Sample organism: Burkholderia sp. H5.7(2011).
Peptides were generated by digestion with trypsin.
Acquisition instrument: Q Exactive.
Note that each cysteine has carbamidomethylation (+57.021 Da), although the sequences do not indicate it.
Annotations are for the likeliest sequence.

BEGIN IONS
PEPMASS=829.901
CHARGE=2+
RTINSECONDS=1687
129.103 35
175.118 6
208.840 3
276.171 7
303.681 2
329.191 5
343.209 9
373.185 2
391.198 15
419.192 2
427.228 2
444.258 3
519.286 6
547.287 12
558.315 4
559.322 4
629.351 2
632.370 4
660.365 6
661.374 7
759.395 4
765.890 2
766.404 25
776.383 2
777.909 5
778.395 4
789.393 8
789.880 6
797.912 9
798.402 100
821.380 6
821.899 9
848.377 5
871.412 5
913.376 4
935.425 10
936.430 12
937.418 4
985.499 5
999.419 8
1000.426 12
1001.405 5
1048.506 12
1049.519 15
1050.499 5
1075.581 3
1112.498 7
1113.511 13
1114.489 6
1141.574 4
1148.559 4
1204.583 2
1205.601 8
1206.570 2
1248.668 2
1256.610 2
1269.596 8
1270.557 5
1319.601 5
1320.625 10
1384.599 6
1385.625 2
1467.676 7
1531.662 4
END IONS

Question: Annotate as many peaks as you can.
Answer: y1 175.118; b2 276.171; y3 343.209; b3-H2O 373.185; b3 391.198; y4-NH3 427.228; y4 444.258; b5 547.287; b6 660.365; p-NH3²⁺ 821.380; y9-CH4SO 935.425; y9 999.419; y10-CH4SO 1048.506; b10-H2O 1050.499; y10 1112.498; b14-NH3 1467.676

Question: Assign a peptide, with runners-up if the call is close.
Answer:
1. KFDGVLSSM[+15.9949]SM[+15.9949]TPAR: almost certain

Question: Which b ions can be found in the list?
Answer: b2, b3, b5 and b6.

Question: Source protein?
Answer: Lysine-arginine-ornithine-binding periplasmic family protein (DM43_2267, A0AA88YXZ9, Burkholderia cepacia), residues 85 to 99; number of other genes with the same peptide: 34.

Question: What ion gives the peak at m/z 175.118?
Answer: m/z 175.118 represents y1, namely the last residue (R), charge 1+.

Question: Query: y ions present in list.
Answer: y1, y3, y4, y9 and y10.